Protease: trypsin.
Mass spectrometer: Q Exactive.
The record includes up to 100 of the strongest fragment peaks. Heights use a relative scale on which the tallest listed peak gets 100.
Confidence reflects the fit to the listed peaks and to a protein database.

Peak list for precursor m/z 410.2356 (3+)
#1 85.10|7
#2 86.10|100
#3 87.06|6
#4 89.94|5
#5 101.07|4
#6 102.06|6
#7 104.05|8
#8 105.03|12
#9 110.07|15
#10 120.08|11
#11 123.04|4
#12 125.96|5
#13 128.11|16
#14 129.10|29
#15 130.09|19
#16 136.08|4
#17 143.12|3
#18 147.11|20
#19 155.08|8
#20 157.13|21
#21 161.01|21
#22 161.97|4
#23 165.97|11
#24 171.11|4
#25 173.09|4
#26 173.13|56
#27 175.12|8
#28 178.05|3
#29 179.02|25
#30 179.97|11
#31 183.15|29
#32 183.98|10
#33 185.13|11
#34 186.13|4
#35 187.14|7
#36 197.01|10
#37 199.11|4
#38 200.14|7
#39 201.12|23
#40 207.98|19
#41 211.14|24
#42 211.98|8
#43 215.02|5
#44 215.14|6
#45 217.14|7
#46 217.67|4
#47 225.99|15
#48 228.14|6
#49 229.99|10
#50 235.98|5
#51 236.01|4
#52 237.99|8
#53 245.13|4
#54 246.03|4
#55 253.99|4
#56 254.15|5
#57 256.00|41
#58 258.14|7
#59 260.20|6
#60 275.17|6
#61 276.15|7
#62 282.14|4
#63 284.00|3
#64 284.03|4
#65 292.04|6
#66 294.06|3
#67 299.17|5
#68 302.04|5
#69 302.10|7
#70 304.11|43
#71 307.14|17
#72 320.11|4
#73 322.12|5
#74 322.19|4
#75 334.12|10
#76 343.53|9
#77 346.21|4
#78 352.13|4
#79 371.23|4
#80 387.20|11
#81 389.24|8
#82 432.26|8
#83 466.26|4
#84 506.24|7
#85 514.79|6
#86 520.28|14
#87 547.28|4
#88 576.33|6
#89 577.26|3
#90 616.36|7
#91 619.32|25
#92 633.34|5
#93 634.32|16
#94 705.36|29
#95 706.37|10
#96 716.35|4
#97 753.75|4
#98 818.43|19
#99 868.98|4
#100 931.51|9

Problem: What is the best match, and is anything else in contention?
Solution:
- VTPLIASDREK | 99%

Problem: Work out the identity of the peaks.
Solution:
147.11: y(1)
276.15: y(2)
432.26: y(3)
547.28: y(4)
634.32: y(5)
705.36: y(6)
818.43: y(7)
466.26: y(8)++
514.79: y(9)++
343.53: y(9)+++
201.12: b(2)
129.10: y(1)-H2O
130.09: y(1)-NH3
258.14: y(2)-H2O
173.13: a(2)
86.10: imm(L/I)
102.06: imm(E)